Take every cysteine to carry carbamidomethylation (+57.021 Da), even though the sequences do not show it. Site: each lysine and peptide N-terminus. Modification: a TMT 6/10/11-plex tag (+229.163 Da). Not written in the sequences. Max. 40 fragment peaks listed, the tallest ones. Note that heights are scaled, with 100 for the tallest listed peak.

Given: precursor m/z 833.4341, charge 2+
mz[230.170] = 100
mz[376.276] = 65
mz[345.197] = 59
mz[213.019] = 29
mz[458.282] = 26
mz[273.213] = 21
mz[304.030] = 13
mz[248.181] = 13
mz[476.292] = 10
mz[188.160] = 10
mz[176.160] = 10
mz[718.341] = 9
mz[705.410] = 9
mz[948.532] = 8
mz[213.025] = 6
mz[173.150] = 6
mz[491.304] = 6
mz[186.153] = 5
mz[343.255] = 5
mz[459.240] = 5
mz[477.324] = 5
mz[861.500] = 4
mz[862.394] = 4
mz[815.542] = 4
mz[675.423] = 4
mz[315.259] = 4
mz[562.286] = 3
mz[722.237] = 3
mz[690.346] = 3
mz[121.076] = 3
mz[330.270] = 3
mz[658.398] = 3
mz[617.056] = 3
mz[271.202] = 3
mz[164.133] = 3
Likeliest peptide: N[Deamidated]NMQSGVNNTK
Conf.: 0.98
Error: -1.3 ppm; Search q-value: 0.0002; From protein: NADH dehydrogenase [ubiquinone] iron-sulfur protein 4, mitochondrial (Ndufs4, Q9CXZ1); Taxon: Mus musculus
Assigned peaks: y1 at 376.276, y2 at 477.324, y4 at 705.410, y6 at 861.500, y7 at 948.532, b1 at 345.197, b2 at 459.240, b4 at 718.341, b6 at 862.394, a3 at 562.286, a4 at 690.346, tag ion at 230.170

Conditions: The sample analysed here came from Mus musculus. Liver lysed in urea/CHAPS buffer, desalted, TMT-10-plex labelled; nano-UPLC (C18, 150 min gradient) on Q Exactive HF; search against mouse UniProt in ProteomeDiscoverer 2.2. Sample details: material: liver. Protease: trypsin. The data come from Q Exactive HF.